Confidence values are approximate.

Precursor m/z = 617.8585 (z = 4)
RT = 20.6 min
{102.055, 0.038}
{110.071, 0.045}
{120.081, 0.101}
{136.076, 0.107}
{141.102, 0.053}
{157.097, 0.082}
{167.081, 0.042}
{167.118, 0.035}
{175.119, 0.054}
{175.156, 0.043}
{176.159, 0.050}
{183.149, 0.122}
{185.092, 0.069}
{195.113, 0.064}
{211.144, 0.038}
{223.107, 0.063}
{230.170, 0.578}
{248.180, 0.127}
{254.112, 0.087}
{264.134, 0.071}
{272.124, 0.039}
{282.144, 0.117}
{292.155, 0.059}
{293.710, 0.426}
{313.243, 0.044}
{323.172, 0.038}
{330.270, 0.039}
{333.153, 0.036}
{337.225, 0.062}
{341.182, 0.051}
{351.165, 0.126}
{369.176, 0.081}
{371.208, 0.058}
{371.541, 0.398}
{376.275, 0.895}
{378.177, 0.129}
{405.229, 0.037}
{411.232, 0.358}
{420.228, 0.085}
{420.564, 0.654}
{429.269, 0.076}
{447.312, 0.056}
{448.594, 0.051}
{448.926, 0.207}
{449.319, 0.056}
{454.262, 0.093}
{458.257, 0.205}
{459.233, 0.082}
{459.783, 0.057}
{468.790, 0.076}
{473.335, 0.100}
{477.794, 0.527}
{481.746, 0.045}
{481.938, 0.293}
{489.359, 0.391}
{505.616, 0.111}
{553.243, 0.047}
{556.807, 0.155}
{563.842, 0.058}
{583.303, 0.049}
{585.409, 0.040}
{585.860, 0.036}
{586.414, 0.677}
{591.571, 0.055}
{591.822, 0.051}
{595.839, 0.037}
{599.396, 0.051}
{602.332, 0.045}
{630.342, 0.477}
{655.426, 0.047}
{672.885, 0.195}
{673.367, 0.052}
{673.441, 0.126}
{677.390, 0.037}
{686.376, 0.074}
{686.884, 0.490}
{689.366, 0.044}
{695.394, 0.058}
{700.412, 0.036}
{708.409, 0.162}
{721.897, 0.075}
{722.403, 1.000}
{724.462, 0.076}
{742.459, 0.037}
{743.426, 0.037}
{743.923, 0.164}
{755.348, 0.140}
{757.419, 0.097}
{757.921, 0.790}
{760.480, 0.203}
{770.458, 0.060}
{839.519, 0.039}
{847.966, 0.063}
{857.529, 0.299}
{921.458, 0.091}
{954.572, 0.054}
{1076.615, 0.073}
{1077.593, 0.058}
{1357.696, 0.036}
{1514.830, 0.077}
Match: [+229.1629]-SHEGDK[+229.1629]FIAAPPSSPLK[+229.1629]
Estimated confidence: near certain, 99%
Mods: a TMT 6/10/11-plex tag on the N-terminus, a TMT 6/10/11-plex tag on K6 and a TMT 6/10/11-plex tag on K17
Monoisotopic mass: 2467.4043 Da
Precursor mass error: +0.2 ppm
Bonds covered: 15 of 16
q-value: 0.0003
Source protein: CCR4-NOT transcription complex subunit 10 (CNOT10, Q5ZIW2)
Observed mass: 2467.405 Da
Fragment annotation: 376.28 y1, 489.36 y2, 586.41 y3, 293.71 y3^2, 673.44 y4, 337.23 y4^2, 760.48 y5, 857.53 y6, 429.27 y6^2, 954.57 y7, 477.79 y7^2, 1076.62 y16^2, 454.26 b2, 583.30 b3, 292.16 b3^2, 755.35 b5, 378.18 b5^2, 556.81 b6^2, 371.54 b6^3, 630.34 b7^2, 420.56 b7^3, 686.88 b8^2, 458.26 b8^3, 722.40 b9^2, 481.94 b9^3, 1514.83 b10, 757.92 b10^2, 505.62 b10^3, 742.46 y5-H2O, 839.52 y6-H2O, 468.79 y7-H2O^2, 369.18 b5-H2O^2, 157.10 PS-CO internal, 167.08 PS-H2O internal, 167.12 PP-CO internal, 183.15 PL-CO internal, 185.09 PS internal, 195.11 PP internal, 211.14 PL internal, 254.11 PSS-H2O internal, 264.13 PPS-H2O internal, 272.12 PSS internal, 282.14 PPS internal, 102.06 E immonium, 110.07 H immonium, 120.08 F immonium, 230.17 intact tag

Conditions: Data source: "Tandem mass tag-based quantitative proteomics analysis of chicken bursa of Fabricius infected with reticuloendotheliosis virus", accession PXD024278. Source species: Gallus gallus. Sample conditions: strain: specific-pathogen-free chicken; material: bursa of Fabricius; fraction: 5. enzyme=trypsin. Note that the data were acquired on Q Exactive Plus with HCD fragmentation.